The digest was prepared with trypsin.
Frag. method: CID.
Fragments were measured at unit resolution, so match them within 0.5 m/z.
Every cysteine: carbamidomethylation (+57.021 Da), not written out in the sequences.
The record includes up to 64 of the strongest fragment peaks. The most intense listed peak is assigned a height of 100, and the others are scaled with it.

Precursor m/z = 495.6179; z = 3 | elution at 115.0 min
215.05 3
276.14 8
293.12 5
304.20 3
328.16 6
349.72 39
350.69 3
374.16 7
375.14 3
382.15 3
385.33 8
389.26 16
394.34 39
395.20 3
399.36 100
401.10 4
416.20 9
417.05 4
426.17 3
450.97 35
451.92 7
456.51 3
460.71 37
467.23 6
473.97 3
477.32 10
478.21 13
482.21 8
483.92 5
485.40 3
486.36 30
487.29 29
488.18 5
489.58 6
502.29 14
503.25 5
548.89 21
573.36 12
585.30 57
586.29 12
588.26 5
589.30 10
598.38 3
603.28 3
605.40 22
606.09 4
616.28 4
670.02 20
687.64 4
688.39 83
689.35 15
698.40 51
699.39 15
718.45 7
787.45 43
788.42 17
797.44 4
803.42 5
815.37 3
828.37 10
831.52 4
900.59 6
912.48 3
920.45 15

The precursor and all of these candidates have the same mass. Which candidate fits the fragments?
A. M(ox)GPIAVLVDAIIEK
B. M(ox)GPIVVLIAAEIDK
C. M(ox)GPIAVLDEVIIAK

A

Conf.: secure, 99%
Ions assigned: 276.14 is y_2; 349.72 is b_7++; 385.33 is y_7-H2O++; 389.26 is y_3; 394.34 is y_7++; 399.36 is b_8++; 450.97 is y_8++; 486.36 is b_5; 502.29 is y_4; 503.25 is y_4 M+1; 548.89 is b_11++; 573.36 is y_5; 585.30 is b_6; 586.29 is b_6 M+1; 605.40 is b_12++; 670.02 is b_13++; 688.39 is y_6; 689.35 is y_6 M+1; 698.40 is b_7; 699.39 is b_7 M+1; 787.45 is y_7; 788.42 is y_7 M+1; 797.44 is b_8; 900.59 is y_8; 912.48 is b_9